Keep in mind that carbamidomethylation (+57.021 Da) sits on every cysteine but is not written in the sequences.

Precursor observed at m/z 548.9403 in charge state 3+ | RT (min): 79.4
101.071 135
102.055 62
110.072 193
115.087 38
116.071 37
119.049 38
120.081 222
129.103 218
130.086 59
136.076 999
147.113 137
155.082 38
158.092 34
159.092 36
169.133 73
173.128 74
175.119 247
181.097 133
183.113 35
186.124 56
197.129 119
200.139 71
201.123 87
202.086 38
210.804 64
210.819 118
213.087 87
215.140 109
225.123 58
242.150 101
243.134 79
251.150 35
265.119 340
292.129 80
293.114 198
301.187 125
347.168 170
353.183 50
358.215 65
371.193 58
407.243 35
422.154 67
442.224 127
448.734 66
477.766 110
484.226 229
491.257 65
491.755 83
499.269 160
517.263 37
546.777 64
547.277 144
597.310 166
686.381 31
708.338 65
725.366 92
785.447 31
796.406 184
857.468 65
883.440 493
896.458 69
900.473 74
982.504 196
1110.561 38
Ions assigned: 175.12 = y1, 347.17 = y3, 484.23 = y4, 597.31 = y5, 725.37 = y6, 796.41 = y7, 883.44 = y8, 442.22 = y8++, 982.50 = y9, 491.76 = y9++, 1110.56 = y10, 293.11 = b2, 422.15 = b3, 158.09 = y1-NH3, 708.34 = y6-NH3, 546.78 = y10-H2O++, 547.28 = y10-NH3++, 265.12 = a2, 215.14 = internal EL-CO, 225.12 = internal EL-H2O, 242.15 = internal LQ, 243.13 = internal EL, 251.15 = internal LH, 353.18 = internal ELQ-H2O, 371.19 = internal ELQ, 101.07 = Q immonium, 102.06 = E immonium, 110.07 = H immonium, 136.08 = Y immonium
Putative peptide: YQ(+0.98)ELQVSAQLHGDR (98%)
Modifications: deamidation on Q2 | Chemical formula: C70H109N21O25 | Backbone bonds with an ion: 11 of 13 | Species: Homo sapiens

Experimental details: The specimen is from Homo sapiens. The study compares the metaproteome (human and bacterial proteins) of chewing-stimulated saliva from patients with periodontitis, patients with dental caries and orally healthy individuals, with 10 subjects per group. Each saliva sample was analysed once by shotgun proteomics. Recorded for this sample: material: stimulated saliva; extract: LysC and trypsin digest; method: nano-LC C18 reversed phase, Q Exactive HF, top12 DDA HCD. Protein cleavage by trypsin. For these spectra the fragmentation method was HCD.